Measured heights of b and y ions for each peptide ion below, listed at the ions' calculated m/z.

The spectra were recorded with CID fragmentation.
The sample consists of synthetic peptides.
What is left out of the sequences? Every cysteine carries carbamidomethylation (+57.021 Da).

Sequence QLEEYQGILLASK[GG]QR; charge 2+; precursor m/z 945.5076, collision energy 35
(303.178 600) (y2),
(371.193 300) (b3),
(465.280 200) (y7 2+),
(500.235 500) (b4),
(545.315 2500) (y3),
(550.333 300) (y9 2+),
(614.362 400) (y10 2+),
(632.347 9599) (y4),
(663.298 600) (b5),
(695.894 1000) (y11 2+),
(703.385 9799) (y5),
(760.415 500) (y12 2+),
(791.357 600) (b6),
(794.422 300) (b13 2+),
(816.469 7499) (y6),
(824.936 1500) (y13 2+),
(848.378 500) (b7),
(858.452 200) (b14 2+),
(881.478 1400) (y14 2+),
(929.553 9999) (y7),
(961.463 900) (b8),
(1042.637 1000) (y8),
(1074.547 1400) (b9),
(1099.658 6298) (y9),
(1187.631 1600) (b10),
(1227.717 2900) (y10),
(1258.668 1600) (b11),
(1345.700 400) (b12),
(1390.780 1400) (y11),
(1519.823 600) (y12),
(1587.838 400) (b13),
(1648.865 300) (y13),
(1715.896 200) (b14)

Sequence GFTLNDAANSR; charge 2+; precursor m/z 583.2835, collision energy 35
(205.097 606) (b2),
(262.151 1515) (y2),
(306.145 2424) (b3),
(374.173 303) (y7 2+),
(376.194 3635) (y3),
(419.229 1515) (b4),
(430.715 606) (y8 2+),
(447.231 4243) (y4),
(481.239 6362) (y9 2+),
(518.268 2727) (y5),
(533.272 909) (b5),
(633.295 3940) (y6),
(648.299 909) (b6),
(719.336 909) (b7),
(747.338 9999) (y7),
(790.373 1515) (b8),
(860.422 3029) (y8),
(904.416 909) (b9),
(961.470 1817) (y9)

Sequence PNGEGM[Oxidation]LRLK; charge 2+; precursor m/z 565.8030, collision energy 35
(212.103 3332) (b2),
(260.197 1666) (y2),
(269.124 833) (b3),
(398.167 4167) (b4),
(416.298 2500) (y3),
(436.208 1666) (b8 2+),
(460.255 4167) (y8 2+),
(492.750 9164) (b9 2+),
(517.277 7499) (y9 2+),
(529.382 2500) (y4),
(676.417 833) (y5),
(715.308 1666) (b7),
(733.439 9164) (y6),
(862.482 1666) (y7),
(871.409 2500) (b8),
(919.503 9999) (y8),
(984.493 7499) (b9),
(1033.546 1666) (y9)

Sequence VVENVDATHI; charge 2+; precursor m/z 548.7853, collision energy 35
(199.144 2900) (b2),
(269.161 900) (y2),
(328.187 900) (b3),
(370.208 1100) (y3),
(441.246 1899) (y4),
(442.230 1500) (b4),
(449.717 1400) (y8 2+),
(483.238 2700) (b9 2+),
(499.251 900) (y9 2+),
(541.298 1700) (b5),
(556.273 5200) (y5),
(655.341 1600) (y6),
(656.325 1100) (b6),
(727.362 200) (b7),
(769.384 3401) (y7),
(828.410 300) (b8),
(898.427 9999) (y8),
(965.469 200) (b9),
(997.495 400) (y9)